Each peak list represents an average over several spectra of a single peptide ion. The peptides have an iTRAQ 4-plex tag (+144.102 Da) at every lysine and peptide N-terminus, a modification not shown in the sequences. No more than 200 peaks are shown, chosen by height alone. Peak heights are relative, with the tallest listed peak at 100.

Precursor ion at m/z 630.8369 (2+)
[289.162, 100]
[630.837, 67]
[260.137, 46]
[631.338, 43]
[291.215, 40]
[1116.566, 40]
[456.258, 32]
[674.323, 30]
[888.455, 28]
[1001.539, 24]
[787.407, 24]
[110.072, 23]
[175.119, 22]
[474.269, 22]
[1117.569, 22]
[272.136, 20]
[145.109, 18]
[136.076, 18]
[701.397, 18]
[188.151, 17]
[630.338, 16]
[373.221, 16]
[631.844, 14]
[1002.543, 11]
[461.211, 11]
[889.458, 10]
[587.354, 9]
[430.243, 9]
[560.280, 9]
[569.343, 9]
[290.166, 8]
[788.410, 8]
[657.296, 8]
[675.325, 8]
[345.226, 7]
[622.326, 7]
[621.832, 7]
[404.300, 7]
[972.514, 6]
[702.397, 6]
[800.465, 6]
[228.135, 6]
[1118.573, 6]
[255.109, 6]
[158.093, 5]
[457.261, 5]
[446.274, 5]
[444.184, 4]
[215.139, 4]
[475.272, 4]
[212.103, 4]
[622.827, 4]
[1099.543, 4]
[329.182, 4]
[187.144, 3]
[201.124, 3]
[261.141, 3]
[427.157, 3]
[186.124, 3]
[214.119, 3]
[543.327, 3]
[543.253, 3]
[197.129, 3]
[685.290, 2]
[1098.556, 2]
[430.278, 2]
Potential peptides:
- DLTINVGDNR (secure)
Modifications: only the fixed ones
Calculated monoisotopic mass: 1259.6592 Da
Explained intensity: 76%
Fragment annotation: 145.109: intact tag, 158.093: y1-17, 175.119: y1, 186.124: internal NV-28, 187.144: internal LT-28, 197.129: internal LT-18, 214.119: internal NV, 215.139: internal LT, 228.135: internal IN, 260.137: b1, 261.141: b1 isotope, 272.136: y2-17, 289.162: y2, 290.166: y2 isotope, 329.182: internal TIN, 345.226: a2, 373.221: b2, 444.184: y4-17, 446.274: a3, 456.258: b3-18, 457.261: b3-18 isotope, 461.211: y4, 474.269: b3, 475.272: b3 isotope, 543.253: y5-17, 560.280: y5, 569.343: b4-18, 587.354: b4, 621.832: parent-18^2+, 622.326: parent-17^2+, 622.827: parent-17^2+ isotope, 630.837: parent^2+, 631.338: parent^2+ isotope, 631.844: parent^2+ 2nd isotope, 657.296: y6-17, 674.323: y6, 675.325: y6 isotope, 701.397: b5, 702.397: b5 isotope, 787.407: y7, 788.410: y7 isotope, 800.465: b6, 888.455: y8, 889.458: y8 isotope, 972.514: b8, 1001.539: y9, 1002.543: y9 isotope

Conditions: This one is from Plasmodium falciparum. Fragmentation = HCD.